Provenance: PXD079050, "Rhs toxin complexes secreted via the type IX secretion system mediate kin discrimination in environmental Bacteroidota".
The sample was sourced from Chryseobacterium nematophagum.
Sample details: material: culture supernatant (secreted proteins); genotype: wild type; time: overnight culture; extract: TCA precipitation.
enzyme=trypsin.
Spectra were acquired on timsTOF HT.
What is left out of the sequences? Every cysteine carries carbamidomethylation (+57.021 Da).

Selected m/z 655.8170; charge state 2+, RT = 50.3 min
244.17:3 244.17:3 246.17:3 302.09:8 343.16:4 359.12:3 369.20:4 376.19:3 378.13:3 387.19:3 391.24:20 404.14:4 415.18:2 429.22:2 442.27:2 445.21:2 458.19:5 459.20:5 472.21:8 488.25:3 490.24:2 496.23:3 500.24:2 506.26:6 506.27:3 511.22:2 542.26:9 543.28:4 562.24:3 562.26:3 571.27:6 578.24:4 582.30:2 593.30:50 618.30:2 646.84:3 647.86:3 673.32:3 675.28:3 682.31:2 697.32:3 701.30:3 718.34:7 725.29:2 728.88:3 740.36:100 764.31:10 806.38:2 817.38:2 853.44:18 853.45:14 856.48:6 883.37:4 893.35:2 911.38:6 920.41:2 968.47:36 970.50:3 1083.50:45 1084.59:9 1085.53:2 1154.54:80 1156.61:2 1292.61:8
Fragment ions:
* 244.17 = y2
* 391.24 = y3
* 506.26 = y4
* 593.30 = y5
* 740.36 = y6
* 853.44 = y7
* 968.47 = y8
* 1083.50 = y9
* 542.26 = y9^2
* 1154.54 = y10
* 343.16 = b4
* 458.19 = b5
* 571.27 = b6
* 718.34 = b7
* 920.41 = b9
* 488.25 = y4-18
* 618.30 = y11-18^2
* 543.28 = a6
* 376.19 = int(DLF)
* 415.18 = int(ADDL)
Assignment: GVADDLFSDFPK
How sure: 0.99
Molecular formula: C60H87N13O20
Calculated mass: 1309.6190 Da
Error: +0.3 ppm
Matched intensity: 70%
Bond coverage: 9 of 11
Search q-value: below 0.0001
From protein: RHS repeat protein (D1632_16580, A0A3M7L7E0)
Position in protein: 109-120
Species: Chryseobacterium nematophagum
Residues whose order the peaks leave open: G1-V2, P11-K12